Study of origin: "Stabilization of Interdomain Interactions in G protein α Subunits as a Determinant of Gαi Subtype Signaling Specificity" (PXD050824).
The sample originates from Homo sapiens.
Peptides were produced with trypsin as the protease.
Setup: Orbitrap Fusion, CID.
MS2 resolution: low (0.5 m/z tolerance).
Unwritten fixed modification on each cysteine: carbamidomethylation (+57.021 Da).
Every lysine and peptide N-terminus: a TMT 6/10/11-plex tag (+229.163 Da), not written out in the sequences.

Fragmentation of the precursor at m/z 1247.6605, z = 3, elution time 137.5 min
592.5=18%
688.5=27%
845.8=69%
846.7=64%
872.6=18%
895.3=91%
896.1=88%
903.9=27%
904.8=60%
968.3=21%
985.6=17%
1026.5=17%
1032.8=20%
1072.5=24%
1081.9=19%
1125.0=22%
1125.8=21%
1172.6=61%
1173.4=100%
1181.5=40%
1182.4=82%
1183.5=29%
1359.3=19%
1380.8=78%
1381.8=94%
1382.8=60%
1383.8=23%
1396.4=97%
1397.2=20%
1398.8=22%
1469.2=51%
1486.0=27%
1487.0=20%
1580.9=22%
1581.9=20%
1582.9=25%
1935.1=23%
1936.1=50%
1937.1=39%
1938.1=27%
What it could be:
#1 GCGLAPPHYPTLLTVPASVSLPSGISMDTESK, 90%
Modifications: only the fixed ones | Molecular formula: C160[13C]8H272N38[15N]2O51S2 | Theoretical neutral mass: 3739.9571 Da | Error: +0.7 ppm | Bond coverage: 5 of 31 | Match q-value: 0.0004 | Source protein: Zinc finger protein 384 (ZNF384, Q8TF68) | Residues: 41-72 | Protein's organism: Homo sapiens | Precursor neutral mass: 3739.960 Da
Peak labels: 592.5 -> y3, 688.5 -> b5, 903.9 -> b15^2+, 968.3 -> y17^2+, 1026.5 -> y7, 1125.0 -> y20^2+ or b20^2+, 1181.5 -> y21^2+ or b21^2+, 1380.8 -> y11 or b11, 1580.9 -> y13, 1581.9 -> y13 13C, 1935.1 -> y17